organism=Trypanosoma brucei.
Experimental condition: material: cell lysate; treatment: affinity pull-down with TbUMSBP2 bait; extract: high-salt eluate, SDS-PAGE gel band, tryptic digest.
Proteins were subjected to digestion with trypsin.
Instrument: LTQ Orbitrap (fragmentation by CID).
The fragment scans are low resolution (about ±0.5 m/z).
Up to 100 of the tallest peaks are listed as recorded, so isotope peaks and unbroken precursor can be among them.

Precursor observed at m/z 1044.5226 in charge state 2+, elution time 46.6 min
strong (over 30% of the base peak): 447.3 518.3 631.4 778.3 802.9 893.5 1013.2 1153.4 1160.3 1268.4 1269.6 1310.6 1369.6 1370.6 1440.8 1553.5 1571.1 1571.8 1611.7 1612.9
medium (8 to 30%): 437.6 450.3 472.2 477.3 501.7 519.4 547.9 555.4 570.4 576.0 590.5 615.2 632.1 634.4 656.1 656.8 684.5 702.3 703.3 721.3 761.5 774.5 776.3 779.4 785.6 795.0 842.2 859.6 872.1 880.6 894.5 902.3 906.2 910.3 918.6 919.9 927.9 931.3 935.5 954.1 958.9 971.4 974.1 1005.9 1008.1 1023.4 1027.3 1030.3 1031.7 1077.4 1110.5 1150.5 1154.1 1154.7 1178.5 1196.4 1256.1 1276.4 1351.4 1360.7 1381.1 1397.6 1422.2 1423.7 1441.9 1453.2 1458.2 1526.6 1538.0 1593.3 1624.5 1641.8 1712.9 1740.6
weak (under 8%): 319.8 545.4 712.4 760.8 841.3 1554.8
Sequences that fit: {"YALEGNATDLFDFIASNVK": "99%"}
Mods: none; Elemental formula: C95H142N22O31; Matched intensity: 36%; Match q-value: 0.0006
Matched peaks: 447.3 y4, 477.3 b4, 518.3 y5, 519.4 y5 13C, 631.4 y6, 702.3 b7-NH3, 778.3 y7, 779.4 y7 13C, 893.5 y8, 894.5 y8 13C, 935.5 b9, 1153.4 y10, 1178.5 b11-NH3, 1268.4 y11, 1310.6 b12, 1369.6 y12, 1370.6 y12 13C, 1423.7 y13-NH3, 1440.8 y13, 1441.9 y13 13C, 1554.8 y14, 1611.7 y15, 1641.8 b15